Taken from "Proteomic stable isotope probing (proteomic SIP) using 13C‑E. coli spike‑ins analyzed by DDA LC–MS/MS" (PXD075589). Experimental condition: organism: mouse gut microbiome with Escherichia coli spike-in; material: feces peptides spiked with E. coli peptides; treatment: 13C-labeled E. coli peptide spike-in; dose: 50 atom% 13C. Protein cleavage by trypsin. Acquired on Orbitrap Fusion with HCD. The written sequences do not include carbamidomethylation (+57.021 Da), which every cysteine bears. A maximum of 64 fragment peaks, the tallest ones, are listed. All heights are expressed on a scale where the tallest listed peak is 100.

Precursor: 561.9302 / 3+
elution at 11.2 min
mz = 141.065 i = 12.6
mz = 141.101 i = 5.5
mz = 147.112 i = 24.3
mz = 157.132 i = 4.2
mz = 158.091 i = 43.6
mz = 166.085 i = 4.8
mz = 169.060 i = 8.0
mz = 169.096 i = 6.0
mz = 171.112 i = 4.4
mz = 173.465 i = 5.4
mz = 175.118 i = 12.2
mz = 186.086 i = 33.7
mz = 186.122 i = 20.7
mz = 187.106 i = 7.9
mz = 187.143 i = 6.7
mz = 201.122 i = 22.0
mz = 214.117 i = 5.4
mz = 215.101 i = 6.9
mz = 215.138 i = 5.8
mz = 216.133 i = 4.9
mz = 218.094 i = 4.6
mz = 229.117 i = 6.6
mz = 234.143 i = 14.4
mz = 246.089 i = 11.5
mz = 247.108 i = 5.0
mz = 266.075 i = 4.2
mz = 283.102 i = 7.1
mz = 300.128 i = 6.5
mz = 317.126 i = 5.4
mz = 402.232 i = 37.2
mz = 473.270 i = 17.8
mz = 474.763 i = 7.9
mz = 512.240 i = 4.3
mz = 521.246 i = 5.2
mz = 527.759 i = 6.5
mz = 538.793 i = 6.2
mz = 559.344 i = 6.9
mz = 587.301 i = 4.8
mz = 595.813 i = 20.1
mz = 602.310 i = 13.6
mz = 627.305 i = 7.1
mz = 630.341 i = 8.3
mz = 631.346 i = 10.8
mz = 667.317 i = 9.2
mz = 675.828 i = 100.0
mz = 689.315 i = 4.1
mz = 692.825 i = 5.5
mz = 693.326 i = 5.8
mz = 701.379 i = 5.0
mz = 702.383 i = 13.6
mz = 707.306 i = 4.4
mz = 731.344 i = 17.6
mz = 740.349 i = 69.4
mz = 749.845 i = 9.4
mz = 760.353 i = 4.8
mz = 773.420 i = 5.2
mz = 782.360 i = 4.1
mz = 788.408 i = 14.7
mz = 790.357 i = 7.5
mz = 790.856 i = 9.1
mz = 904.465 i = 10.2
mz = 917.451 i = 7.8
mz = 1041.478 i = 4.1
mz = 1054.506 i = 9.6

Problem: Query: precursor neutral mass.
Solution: Using (m/z − 1.00728) × 3, the mass is 1682.769 Da.

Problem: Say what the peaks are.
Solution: y1 +K at 147.112, y2 +S at 234.143, y4 +PA at 402.232, y5 +A at 473.270, y6 +E at 602.310, y7 +V at 701.379, y8 +S at 788.408, y9 +E at 917.451, y10 +H at 1054.506, y10(2+) at 527.759, y12(2+) +AQ at 627.305, y13(2+) +M at 692.825, y14(2+) +N at 749.845, b2 +NA at 186.086, b3 +N at 300.128, y2-18 at 216.133, b2-17 at 169.060, b3-17 at 283.102, a2 at 158.091, internal ANM at 317.126, y13(2+)+i at 693.326

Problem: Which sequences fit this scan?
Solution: NANMAQHESVEAPASK (0.99)

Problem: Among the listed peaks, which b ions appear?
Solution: b2 and b3.